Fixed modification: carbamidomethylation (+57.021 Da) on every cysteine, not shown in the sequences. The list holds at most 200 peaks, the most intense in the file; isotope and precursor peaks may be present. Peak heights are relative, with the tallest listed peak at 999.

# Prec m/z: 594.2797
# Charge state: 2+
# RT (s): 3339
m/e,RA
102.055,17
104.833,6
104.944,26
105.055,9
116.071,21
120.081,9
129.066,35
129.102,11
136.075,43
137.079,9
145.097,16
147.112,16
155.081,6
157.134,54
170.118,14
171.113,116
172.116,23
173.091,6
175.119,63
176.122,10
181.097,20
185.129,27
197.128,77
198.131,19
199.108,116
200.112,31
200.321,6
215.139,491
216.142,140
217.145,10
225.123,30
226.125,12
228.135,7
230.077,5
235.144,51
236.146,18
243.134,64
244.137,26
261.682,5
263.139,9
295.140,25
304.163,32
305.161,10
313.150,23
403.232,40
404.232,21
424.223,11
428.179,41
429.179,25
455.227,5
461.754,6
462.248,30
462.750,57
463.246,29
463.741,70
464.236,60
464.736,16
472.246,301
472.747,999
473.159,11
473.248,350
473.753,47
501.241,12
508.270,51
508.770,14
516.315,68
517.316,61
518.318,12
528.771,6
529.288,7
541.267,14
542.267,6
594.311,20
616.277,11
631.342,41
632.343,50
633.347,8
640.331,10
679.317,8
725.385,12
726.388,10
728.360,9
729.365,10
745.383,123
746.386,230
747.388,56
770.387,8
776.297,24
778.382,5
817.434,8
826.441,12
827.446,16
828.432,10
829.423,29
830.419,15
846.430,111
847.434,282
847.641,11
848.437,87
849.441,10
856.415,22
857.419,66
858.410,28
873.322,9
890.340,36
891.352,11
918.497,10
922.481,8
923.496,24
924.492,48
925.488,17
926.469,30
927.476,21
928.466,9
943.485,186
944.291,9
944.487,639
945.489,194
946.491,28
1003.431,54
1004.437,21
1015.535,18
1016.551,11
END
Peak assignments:
175.119 → y1 +R
501.241 → y3 +YY
616.277 → y4 +D
776.297 → y5 +C
890.340 → y6 +N
1003.431 → y7 +L
185.129 → b2 +AI
873.322 → y6-NH3
157.134 → a2
136.075 → imm Y
137.079 → imm Y iso1
176.122 → y1 iso1
1004.437 → y7 iso1
Possible sequences:
  AILNCDYYR | 90%
Precursor mass error: +0.6 ppm
Explained intensity: 5%
Bonds covered: 6 of 8
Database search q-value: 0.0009
Neutral mass: 1186.545 Da
Residues the ladder does not order: A1-I2
Likely co-fragmented peptide: EIPTNDLVER, charge 2, m/z 593.31; its peaks: b2 243.134, y2 304.163, y3 403.232, y4 516.315, y5 631.342, y6 745.383, y7 846.430, y8 943.485

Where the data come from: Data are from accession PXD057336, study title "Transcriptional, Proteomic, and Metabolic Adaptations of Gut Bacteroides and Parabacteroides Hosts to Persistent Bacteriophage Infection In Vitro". Protein cleavage by trypsin. Note that the data were acquired on Orbitrap Exploris 480 with HCD fragmentation.